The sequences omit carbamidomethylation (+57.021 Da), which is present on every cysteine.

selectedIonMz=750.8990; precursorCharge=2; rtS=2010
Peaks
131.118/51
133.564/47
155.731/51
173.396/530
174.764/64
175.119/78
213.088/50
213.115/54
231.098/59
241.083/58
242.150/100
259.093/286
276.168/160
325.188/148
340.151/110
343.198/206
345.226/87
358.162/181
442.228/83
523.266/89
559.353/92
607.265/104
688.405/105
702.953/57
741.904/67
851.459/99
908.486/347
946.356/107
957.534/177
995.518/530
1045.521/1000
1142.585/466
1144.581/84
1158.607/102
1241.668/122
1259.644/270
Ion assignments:
175.119  y1 +R
276.168  y2 +T
607.265  y5 +SEN(+0.98)
1045.521  y9
523.266  y9 2+
1158.607  y10 +L
1259.644  y11 +T
242.150  b2 +LQ
343.198  b3 +T
325.188  b3-H2O
741.904  parent-H2O 2+
Best hit: LQTLPELVSEN(+0.98)TR
Probability correct: 98%
Modifications: deamidation on N11; Theoretical neutral mass: 1499.7831 Da; Mass error: +0.2 ppm; Explained intensity: 37%; Protein match: Chromosome partition protein Smc (smc2, A0A0D8FWG2); Position in protein: 33-45; Protein's organism: Ferrimicrobium acidiphilum; Residues the ladder does not order: L1-Q2, P5-V8, S9-N11

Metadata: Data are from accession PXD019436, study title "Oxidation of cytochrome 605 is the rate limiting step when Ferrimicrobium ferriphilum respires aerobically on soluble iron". The sample originates from Ferrimicrobium acidiphilum DSM 19497. Recorded for this sample: run type: fraction series; strain: DSM 19497; material: cells; fraction: basic reverse phase fraction 07. Enzyme: trypsin. Acquired on Orbitrap Fusion with HCD.